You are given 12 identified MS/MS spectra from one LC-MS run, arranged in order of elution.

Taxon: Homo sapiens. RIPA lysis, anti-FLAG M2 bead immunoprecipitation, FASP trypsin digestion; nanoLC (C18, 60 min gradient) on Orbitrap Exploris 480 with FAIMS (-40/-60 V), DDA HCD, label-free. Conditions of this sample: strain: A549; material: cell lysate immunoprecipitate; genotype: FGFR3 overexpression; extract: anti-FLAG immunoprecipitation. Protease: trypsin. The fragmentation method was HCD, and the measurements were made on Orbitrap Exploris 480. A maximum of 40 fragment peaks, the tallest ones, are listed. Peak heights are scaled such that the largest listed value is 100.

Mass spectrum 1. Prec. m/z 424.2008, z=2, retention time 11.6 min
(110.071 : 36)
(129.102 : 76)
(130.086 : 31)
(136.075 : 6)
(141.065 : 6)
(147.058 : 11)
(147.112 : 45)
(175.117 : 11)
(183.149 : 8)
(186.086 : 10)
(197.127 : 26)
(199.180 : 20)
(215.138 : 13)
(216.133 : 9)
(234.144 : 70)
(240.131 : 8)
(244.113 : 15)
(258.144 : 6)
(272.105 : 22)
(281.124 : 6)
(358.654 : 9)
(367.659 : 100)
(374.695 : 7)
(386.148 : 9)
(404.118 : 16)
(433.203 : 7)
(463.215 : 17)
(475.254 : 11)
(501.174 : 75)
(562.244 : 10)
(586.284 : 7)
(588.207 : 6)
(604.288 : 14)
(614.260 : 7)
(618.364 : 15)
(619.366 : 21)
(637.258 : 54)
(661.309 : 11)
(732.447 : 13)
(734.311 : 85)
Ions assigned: y1 at 147.112, y2 at 234.144, y4 at 463.215, y5 at 637.258, y6 at 734.311, y6 2+ at 367.659, b5 at 614.260, y1-H2O at 129.102, y1-NH3 at 130.086, y2-H2O at 216.133, y6-H2O 2+ at 358.654, a2 at 183.149, int(PC[+71.0371]-CO) at 244.113, int(PC[+71.0371]) at 272.105, int(PC[+71.0371]N) at 386.148, int(PC[+71.0371]ND) at 501.174, int(PC[+71.0371]NDS) at 588.207
Proposed peptide: IPC[+71.0371]NDSK
Est. probability: 90%
Protein: Eukaryotic translation initiation factor 3 subunit I (EIF3I, Q13347)

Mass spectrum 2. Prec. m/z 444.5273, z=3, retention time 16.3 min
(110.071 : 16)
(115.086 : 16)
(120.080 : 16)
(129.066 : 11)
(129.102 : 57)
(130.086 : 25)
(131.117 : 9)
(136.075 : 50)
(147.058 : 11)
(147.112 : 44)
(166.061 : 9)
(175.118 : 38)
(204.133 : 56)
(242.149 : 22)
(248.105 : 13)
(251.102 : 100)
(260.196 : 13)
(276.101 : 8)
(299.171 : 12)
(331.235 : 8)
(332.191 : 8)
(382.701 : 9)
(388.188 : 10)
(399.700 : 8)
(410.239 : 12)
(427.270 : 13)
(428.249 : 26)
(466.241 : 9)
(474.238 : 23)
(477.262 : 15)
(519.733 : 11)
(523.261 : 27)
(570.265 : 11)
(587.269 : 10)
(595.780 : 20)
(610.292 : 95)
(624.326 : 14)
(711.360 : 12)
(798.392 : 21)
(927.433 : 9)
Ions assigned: y1 at 175.118, y3 at 477.262, y4 at 624.326, y5 at 711.360, y6 at 798.392, y6 2+ at 399.700, y7 at 927.433, b2 at 276.101, y8-H2O 2+ at 519.733, a2 at 248.105, imm(F) at 120.080
Proposed peptide: TC[+71.0371]EESSFC[+71.0371]KR
Est. probability: 90%
Protein: Neutral alpha-glucosidase AB (GANAB, Q14697)

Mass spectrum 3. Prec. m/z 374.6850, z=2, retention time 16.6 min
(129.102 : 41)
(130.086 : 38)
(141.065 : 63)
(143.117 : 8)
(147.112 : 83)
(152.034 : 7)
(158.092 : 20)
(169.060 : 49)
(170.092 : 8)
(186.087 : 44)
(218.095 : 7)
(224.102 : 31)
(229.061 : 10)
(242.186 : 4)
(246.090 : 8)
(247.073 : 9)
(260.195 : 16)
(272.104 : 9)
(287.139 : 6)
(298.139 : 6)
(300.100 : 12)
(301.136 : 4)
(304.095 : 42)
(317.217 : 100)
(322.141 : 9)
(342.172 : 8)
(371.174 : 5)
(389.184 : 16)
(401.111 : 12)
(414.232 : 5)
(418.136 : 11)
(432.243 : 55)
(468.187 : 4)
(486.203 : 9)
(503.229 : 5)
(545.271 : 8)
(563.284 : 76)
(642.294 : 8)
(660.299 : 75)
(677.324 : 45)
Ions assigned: y1 at 147.112, y2 at 260.195, y3 at 317.217, y4 at 432.243, y5 at 563.284, y6 at 677.324, b2 at 186.087, y1-H2O at 129.102, y1-NH3 at 130.086, y2-H2O at 242.186, y4-H2O at 414.232, y5-H2O at 545.271, y6-NH3 at 660.299, b2-NH3 at 169.060, b3-NH3 at 300.100, a2 at 158.092, int(NM-CO) at 218.095, int(NM) at 246.090, int(MD) at 247.073, int(MDG) at 304.095, int(NMDG) at 418.136
Proposed peptide: ANMDGLK
Est. probability: 99%
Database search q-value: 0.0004; Protein: Signal recognition particle 14 kDa protein (SRP14, P37108); Residues the ladder does not order: none

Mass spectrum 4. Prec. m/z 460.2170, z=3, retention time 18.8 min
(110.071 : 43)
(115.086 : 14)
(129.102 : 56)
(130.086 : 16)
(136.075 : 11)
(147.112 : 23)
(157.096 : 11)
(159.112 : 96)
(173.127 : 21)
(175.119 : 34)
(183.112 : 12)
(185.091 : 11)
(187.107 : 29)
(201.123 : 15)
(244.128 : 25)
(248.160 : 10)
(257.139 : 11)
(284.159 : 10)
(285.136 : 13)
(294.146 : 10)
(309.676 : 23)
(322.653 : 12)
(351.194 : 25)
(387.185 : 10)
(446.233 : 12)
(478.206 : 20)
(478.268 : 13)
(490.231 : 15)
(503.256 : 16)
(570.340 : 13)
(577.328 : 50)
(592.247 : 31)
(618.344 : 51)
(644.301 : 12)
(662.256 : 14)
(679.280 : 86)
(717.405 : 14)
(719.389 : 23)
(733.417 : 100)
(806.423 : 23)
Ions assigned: y1 at 175.119, y3 at 478.206, y4 at 592.247, y5 at 679.280, b4 at 490.231, b5 2+ at 294.146, y5-NH3 at 662.256
Proposed peptide: MKETPLSNC[+71.0371]ER
Est. probability: 90%
Protein: Exosome complex component RRP45 (EXOSC9, Q06265)

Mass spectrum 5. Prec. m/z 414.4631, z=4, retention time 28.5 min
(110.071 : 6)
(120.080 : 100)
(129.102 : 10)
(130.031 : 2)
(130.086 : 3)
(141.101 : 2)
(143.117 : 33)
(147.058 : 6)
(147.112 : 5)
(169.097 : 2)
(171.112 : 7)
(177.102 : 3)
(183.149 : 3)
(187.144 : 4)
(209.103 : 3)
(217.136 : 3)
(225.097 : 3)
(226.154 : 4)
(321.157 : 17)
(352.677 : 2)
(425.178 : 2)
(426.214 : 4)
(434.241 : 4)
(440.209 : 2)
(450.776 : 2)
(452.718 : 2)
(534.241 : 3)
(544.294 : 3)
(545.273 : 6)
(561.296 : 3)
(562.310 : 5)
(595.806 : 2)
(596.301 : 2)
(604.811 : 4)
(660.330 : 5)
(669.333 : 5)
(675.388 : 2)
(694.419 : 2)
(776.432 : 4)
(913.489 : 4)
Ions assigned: y1 at 147.112, y2 at 321.157, y3 at 434.241, y5 at 675.388, y6 at 776.432, y7 at 913.489, y9 2+ at 561.296, y10 2+ at 604.811, y11 2+ at 669.333, b8 2+ at 440.209, y1-H2O at 129.102, y1-NH3 at 130.086, y4-H2O at 544.294, y4-NH3 at 545.273, y10-H2O 2+ at 595.806, y10-NH3 2+ at 596.301, y11-H2O 2+ at 660.330, a2 at 177.102, int(GL-CO) at 143.117, int(GL) at 171.112, int(HA) at 209.103, int(SH) at 225.097, int(ESHA) at 425.178, imm(H) at 110.071, imm(F) at 120.080
Proposed peptide: FGLESHAHTIQIC[+71.0371]K
Est. probability: 90%
Protein: ATP-binding cassette sub-family F member 1 (ABCF1, Q8NE71)

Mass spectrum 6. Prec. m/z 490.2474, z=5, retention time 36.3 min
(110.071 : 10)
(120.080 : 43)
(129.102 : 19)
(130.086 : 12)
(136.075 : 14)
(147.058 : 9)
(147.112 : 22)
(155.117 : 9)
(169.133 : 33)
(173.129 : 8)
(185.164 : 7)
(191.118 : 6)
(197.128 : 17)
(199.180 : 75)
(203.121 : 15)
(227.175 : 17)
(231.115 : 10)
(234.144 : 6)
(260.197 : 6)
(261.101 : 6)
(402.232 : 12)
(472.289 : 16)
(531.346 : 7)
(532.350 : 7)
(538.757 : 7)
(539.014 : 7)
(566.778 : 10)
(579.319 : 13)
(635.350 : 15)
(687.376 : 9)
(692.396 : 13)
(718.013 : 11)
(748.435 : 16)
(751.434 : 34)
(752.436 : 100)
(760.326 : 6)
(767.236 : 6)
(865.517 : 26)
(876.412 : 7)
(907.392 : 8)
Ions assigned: y1 at 147.112, y2 at 234.144, y4 at 402.232, y9 2+ at 566.778, y17 3+ at 718.013, b2 at 197.128, y1-H2O at 129.102, y1-NH3 at 130.086, a2 at 169.133, int(PDERFD) at 760.326, imm(H) at 110.071, imm(F) at 120.080, imm(Y) at 136.075
Proposed peptide: VPVPDERFDFLC[+71.0371]QYHKPASK
Est. probability: 90%
Protein: Obg-like ATPase 1 (OLA1, Q9NTK5)

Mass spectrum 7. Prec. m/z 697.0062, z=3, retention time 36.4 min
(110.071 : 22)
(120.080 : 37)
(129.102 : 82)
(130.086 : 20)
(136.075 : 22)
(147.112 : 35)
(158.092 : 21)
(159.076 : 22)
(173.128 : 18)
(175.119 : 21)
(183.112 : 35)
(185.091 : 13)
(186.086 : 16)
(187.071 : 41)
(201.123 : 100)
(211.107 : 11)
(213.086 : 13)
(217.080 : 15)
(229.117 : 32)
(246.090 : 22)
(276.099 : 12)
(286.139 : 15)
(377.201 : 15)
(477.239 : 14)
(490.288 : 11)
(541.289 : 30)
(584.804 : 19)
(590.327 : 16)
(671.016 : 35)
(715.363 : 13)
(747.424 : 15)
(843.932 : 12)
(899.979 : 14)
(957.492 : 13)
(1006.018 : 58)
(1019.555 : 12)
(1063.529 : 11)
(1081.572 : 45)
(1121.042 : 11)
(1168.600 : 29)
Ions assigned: y1 at 175.119, y5 at 477.239, y6 at 590.327, y11 at 1081.572, y11 2+ at 541.289, y12 at 1168.600, y12 2+ at 584.804, y14 2+ at 715.363, b2 at 187.071, b3 at 286.139, y1-NH3 at 158.092, a2 at 159.076, imm(H) at 110.071, imm(F) at 120.080
Proposed peptide: DAVTC[+71.0371]VNFSPSGHLLASGSR
Est. probability: 90%
Protein: POC1 centriolar protein homolog A (POC1A, Q8NBT0)

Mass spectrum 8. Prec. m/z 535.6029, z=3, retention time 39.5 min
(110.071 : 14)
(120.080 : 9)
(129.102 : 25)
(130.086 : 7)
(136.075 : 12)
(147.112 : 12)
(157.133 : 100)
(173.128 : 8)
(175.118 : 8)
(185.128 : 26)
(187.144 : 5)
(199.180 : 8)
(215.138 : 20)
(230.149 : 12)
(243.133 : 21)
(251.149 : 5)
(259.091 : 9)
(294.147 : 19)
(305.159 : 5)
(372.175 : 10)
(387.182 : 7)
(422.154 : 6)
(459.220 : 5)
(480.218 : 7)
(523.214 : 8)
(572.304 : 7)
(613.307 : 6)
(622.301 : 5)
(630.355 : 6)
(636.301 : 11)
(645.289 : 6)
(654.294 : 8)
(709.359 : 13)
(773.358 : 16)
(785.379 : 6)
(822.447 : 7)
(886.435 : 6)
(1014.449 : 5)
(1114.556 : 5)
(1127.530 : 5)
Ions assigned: y1 at 147.112, y2 at 294.147, y4 at 523.214, y5 at 636.301, y6 at 773.358, y6 2+ at 387.182, y7 at 886.435, y10 2+ at 654.294, b2 at 185.128, y1-H2O at 129.102, y1-NH3 at 130.086, y2-CH4SO at 230.149, y4-CH4SO at 459.220, y5-CH4SO at 572.304, y6-CH4SO at 709.359, y7-CH4SO at 822.447, y10-CH4SO 2+ at 622.301, y10-H2O 2+ at 645.289, a2 at 157.133, int(IE-CO) at 215.138, int(IE) at 243.133, int(LH) at 251.149, int(EE) at 259.091, int(IEE) at 372.175, int(EEY) at 422.154, int(HLND) at 480.218, imm(H) at 110.071, imm(Y) at 136.075
Proposed peptide: AIIEEYLHLNDM[+15.9949]K
Est. probability: 99%
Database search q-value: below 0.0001; Protein: Eukaryotic translation initiation factor 4 gamma 1 (EIF4G1, Q04637); Residues the ladder does not order: A1-I2, E4-Y6, N10-D11

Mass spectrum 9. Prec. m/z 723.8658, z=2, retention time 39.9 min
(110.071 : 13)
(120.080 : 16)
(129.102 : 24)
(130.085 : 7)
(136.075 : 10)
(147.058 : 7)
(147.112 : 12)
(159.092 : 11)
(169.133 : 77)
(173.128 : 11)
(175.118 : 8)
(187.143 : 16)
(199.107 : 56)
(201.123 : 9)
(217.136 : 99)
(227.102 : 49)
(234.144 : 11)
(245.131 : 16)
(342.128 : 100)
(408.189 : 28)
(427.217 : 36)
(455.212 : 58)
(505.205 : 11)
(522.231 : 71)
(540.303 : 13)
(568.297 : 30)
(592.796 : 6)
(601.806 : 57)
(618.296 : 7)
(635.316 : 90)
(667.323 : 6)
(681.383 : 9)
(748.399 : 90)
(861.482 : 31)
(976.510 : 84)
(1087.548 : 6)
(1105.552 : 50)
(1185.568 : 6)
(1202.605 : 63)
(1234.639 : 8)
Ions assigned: y1 at 147.112, y2 at 234.144, y3 at 408.189, y4 at 522.231, y5 at 635.316, y6 at 748.399, y7 at 861.482, y8 at 976.510, y9 at 1105.552, y10 at 1202.605, y10 2+ at 601.806, y11 2+ at 667.323, b2 at 245.131, y1-H2O at 129.102, y1-NH3 at 130.085, y4-NH3 at 505.205, y5-NH3 at 618.296, y9-H2O at 1087.548, y10-NH3 at 1185.568, y10-H2O 2+ at 592.796, a2 at 217.136, int(PE-CO) at 199.107, int(PE) at 227.102, int(PED) at 342.128, int(PEDI) at 455.212, int(PEDII) at 568.297, int(PEDIII) at 681.383
Proposed peptide: IMPEDIIINC[+71.0371]SK
Est. probability: 90%
Protein: DNA topoisomerase 1 (TOP1, P11387)

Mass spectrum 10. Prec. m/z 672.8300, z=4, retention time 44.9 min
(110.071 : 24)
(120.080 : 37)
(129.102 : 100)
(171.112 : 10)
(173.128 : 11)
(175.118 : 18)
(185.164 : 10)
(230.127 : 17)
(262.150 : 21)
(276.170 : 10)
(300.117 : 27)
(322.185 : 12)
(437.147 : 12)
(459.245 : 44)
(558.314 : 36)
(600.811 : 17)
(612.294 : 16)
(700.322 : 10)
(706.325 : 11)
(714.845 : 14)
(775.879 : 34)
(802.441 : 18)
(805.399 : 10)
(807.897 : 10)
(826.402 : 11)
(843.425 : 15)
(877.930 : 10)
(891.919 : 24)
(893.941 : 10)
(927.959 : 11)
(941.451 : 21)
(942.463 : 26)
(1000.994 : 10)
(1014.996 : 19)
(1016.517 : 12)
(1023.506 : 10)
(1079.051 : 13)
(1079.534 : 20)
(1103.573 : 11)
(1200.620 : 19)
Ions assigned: y1 at 175.118, y2 at 262.150, y5 at 700.322, y11 2+ at 714.845, y13 2+ at 807.897, y14 2+ at 843.425, y15 2+ at 893.941, y16 2+ at 942.463, b2 at 171.112, b6 at 706.325, b7 at 805.399, b19-H2O 2+ at 1079.051, b19-NH3 2+ at 1079.534, int(C[+71.0371]FD) at 437.147, imm(H) at 110.071, imm(F) at 120.080
Proposed peptide: LGVC[+71.0371]FDVPTASVTEIQEKWHDSR
Est. probability: 90%
Protein: Nucleolar RNA helicase 2 (DDX21, Q9NR30)
Likely also present: ASEPAGGPRREDIVDTMVFKPSDVMLVHFR [z=5] - y2 at 322.185, y3 at 459.245, y4 at 558.314, y6 at 802.441, y9 at 1103.573, y10 at 1200.620

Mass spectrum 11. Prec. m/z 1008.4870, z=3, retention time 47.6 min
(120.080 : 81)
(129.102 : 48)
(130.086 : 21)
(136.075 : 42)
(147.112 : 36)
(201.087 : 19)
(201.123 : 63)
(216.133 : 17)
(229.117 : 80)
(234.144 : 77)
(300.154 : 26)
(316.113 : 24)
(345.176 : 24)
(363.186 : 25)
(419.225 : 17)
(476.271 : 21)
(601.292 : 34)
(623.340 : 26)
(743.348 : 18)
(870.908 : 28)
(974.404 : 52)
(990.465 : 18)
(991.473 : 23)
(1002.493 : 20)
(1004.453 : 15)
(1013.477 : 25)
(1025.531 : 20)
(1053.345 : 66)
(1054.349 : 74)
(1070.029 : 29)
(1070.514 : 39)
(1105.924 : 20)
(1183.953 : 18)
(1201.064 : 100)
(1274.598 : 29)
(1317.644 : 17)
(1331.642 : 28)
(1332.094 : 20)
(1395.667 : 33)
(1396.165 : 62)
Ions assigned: y1 at 147.112, y2 at 234.144, y3 at 363.186, y4 at 476.271, y5 at 623.340, y19 2+ at 1025.531, b5 at 601.292, b8 at 974.404, b13 2+ at 743.348, b16 2+ at 870.908, b19 2+ at 1013.477, b22 2+ at 1201.064, b23 2+ at 1274.598, b25 2+ at 1395.667, y1-H2O at 129.102, y1-NH3 at 130.086, y2-H2O at 216.133, y3-H2O at 345.176, p-H2O 3+ at 1002.493, int(DL-CO) at 201.123, int(DL) at 229.117, imm(F) at 120.080, b25 2+ 13C at 1396.165
Proposed peptide: IRSEDEEDLGNARPSAPSTLFDFLESK
Est. probability: 90%
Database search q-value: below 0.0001; Protein: Tudor domain-containing protein 3 (TDRD3, Q9H7E2); Residues the ladder does not order: I1-D5, E6-D8, L9-R13, P14-A16, P17-T19, L20-D22

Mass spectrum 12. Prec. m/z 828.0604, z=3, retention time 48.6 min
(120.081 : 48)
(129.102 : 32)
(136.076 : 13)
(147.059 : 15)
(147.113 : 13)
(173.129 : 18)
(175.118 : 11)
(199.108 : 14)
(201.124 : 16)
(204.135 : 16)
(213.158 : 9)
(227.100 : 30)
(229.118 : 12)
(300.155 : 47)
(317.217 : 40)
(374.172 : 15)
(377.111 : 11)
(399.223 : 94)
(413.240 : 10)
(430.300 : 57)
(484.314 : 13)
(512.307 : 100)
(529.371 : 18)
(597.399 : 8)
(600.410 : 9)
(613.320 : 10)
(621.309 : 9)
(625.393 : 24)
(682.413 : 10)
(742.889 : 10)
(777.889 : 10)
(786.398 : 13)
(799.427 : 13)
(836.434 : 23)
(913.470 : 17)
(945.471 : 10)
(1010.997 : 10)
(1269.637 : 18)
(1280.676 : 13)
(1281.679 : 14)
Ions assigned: y1 at 175.118, y6 at 799.427, y7 at 913.470, y10 at 1269.637, y14 2+ at 836.434, y17 2+ at 1010.997, b2 at 201.124, a2 at 173.129, imm(F) at 120.081
Proposed peptide: LSSC[+71.0371]DSFTSTINELNHC[+71.0371]LSLR
Est. probability: 90%
Protein: Bifunctional glutamate/proline--tRNA ligase (EPRS1, P07814)